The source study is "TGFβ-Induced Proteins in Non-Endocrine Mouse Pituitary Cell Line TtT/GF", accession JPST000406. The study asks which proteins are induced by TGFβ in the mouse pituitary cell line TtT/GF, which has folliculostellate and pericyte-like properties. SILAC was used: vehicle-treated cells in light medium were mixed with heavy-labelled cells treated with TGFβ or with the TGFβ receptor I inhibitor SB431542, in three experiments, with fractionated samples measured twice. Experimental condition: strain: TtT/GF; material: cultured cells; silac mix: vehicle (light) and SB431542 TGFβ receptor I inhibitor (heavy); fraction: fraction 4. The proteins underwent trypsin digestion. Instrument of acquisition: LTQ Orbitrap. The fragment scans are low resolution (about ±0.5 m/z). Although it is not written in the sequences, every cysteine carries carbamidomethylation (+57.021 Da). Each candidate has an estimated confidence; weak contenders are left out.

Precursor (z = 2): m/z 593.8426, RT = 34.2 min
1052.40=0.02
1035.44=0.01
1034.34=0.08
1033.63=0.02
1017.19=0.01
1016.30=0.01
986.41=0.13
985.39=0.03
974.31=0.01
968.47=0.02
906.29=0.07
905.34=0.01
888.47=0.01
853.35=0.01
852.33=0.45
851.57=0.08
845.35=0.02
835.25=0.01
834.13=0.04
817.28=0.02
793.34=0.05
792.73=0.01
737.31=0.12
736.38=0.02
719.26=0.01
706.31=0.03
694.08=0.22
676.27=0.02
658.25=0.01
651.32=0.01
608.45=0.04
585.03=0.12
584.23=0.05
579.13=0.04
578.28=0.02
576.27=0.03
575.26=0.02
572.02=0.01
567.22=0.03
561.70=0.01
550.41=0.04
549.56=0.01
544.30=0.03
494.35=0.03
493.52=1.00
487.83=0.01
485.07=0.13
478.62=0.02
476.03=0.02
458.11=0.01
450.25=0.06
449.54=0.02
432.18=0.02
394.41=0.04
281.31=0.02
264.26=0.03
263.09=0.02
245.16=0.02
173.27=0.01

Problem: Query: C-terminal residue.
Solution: K (lysine).

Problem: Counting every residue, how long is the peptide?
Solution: 10 residues long.

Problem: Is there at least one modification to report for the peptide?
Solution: Yes. To be listed: a heavy SILAC label on K3 and a heavy SILAC label on K10.

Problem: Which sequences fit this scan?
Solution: SLK[Label:13C(6)]DEDVLQK[Label:13C(6)] 0.99

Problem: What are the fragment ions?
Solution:
y3: 394.41
b4-H2O: 432.18
b4: 450.25
y8-H2O++ or y8-NH3++: 485.07
y4 or y8++: 493.52
y9++: 550.41
b5: 579.13
precursor-H2O++: 585.03
y5: 608.45
b6-H2O: 676.27
b6: 694.08
y6: 737.31
b7: 793.34
y7: 852.33
y7 iso1: 853.35
b8: 906.29
y8: 986.41
b9: 1034.34
b9 iso1: 1035.44

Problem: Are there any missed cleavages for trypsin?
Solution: No site was missed.

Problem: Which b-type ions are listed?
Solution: b4, b5, b6, b7, b8 and b9.

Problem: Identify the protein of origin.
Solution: Very-long-chain enoyl-CoA reductase (Tecr, Q9CY27), residues 58 to 67.